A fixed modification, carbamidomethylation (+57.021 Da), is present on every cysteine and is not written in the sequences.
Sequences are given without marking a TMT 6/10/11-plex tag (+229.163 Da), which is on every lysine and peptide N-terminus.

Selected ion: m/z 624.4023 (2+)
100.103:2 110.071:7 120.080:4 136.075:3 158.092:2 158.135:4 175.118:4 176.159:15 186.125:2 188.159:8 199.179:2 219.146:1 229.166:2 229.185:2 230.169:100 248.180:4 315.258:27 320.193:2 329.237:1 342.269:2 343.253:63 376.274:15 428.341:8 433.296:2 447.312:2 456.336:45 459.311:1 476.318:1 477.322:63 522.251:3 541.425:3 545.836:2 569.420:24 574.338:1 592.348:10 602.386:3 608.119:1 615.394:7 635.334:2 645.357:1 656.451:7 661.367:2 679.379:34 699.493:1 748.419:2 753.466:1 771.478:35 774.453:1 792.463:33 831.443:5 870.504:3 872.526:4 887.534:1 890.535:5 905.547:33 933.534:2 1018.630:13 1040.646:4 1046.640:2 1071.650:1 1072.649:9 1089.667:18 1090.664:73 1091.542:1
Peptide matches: {"LIISDTK": "confident, 99%"}
Modifications: only the fixed ones
Monoisotopic mass: 1246.7902 Da
Mass error: -0.1 ppm
Bonds covered: 6 of 6
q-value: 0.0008
Residues whose order the peaks leave open: none
Assignments: 230.169 (cleaved tag), 315.258 (a1), 343.253 (b1), 376.274 (y1), 428.341 (a2), 456.336 (b2), 459.311 (y2-H2O), 477.322 (y2), 541.425 (a3), 569.420 (b3), 574.338 (y3-H2O), 592.348 (y3), 615.394 (parent-H2O++), 656.451 (b4), 661.367 (y4-H2O), 679.379 (y4), 753.466 (b5-H2O), 771.478 (b5), 774.453 (y5-H2O), 792.463 (y5), 872.526 (b6), 887.534 (y6-H2O), 905.547 (y6)

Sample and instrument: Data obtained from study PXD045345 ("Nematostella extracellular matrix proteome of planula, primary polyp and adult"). Sample from Nematostella vectensis. Sample conditions: material: decellularized mesoglea (extracellular matrix). Proteolysis: trypsin. Data were collected on Q Exactive.